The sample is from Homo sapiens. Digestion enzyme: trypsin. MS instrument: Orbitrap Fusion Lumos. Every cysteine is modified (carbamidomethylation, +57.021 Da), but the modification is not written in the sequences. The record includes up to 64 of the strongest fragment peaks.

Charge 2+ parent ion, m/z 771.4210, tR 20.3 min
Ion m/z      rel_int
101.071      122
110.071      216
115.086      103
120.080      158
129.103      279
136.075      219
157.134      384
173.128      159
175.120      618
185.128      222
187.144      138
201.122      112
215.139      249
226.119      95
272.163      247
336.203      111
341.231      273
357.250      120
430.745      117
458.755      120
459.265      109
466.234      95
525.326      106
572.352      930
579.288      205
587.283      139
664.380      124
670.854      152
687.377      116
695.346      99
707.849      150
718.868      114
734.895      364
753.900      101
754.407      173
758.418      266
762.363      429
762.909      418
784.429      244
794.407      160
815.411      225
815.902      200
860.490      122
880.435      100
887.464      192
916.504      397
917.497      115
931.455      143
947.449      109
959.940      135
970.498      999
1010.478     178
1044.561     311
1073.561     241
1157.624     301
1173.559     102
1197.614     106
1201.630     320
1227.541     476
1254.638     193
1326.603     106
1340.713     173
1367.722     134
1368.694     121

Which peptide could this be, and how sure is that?
ALRQSVEADINGLR
How sure: 99%

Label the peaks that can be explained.
  175.120 y1
  459.265 y4
  572.352 y5
  687.377 y6
  758.418 y7
  887.464 y8
  1073.561 y10
  1201.630 y11
  185.128 b2
  341.231 b3
  784.429 b7
  970.498 b9
  1197.614 b11
  1254.638 b12
  1367.722 b13
  1340.713 y12-NH3
  670.854 y12-NH3^2+
  157.134 a2
  762.909 parent-NH3^2+
  101.071 imm. Q

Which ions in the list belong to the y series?
y1, y4, y5, y6, y7, y8, y10 and y11.